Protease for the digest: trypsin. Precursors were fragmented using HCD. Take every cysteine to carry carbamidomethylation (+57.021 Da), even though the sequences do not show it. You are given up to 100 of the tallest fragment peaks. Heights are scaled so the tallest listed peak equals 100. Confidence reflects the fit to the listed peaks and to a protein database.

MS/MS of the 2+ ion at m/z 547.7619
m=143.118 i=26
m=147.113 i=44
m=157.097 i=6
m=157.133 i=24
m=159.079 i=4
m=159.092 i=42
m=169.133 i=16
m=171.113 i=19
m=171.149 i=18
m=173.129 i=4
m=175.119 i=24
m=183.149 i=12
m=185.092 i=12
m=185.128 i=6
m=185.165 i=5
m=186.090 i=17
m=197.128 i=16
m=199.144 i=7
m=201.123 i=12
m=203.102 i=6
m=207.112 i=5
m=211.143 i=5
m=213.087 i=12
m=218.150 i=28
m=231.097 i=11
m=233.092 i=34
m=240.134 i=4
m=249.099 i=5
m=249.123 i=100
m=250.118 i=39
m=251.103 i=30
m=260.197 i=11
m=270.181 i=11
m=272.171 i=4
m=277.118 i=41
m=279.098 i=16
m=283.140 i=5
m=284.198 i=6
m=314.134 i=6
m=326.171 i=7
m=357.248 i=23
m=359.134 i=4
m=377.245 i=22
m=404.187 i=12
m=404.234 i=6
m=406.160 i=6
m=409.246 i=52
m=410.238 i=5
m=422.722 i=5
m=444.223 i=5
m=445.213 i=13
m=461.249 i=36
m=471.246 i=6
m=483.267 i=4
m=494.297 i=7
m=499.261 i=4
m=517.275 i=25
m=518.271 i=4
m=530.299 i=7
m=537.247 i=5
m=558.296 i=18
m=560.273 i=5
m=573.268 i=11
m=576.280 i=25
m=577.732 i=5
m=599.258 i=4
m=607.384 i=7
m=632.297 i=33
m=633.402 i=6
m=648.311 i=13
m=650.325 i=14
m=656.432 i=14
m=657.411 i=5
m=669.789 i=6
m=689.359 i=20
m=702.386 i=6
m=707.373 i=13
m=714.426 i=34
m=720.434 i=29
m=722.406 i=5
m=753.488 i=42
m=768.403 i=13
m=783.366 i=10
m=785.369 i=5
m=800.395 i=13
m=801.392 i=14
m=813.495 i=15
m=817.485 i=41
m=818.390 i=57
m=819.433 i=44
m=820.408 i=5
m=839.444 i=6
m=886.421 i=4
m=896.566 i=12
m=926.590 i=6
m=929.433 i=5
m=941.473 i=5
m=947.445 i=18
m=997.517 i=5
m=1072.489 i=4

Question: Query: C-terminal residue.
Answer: Lysine, K.

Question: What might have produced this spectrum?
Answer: FEELDGWAK
Confidence in the match: 99%

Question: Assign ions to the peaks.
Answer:
| m/z | ion |
|---|---|
| 147.113 | y1 |
| 218.150 | y2 |
| 404.234 | y3 |
| 461.249 | y4 |
| 576.280 | y5 |
| 689.359 | y6 |
| 947.445 | y8 |
| 277.118 | b2 |
| 406.160 | b3 |
| 201.123 | y2-NH3 |
| 444.223 | y4-NH3 |
| 800.395 | y7-H2O |
| 929.433 | y8-H2O |
| 249.123 | a2 |
| 359.134 | int(DGW) |
| 159.092 | imm. W |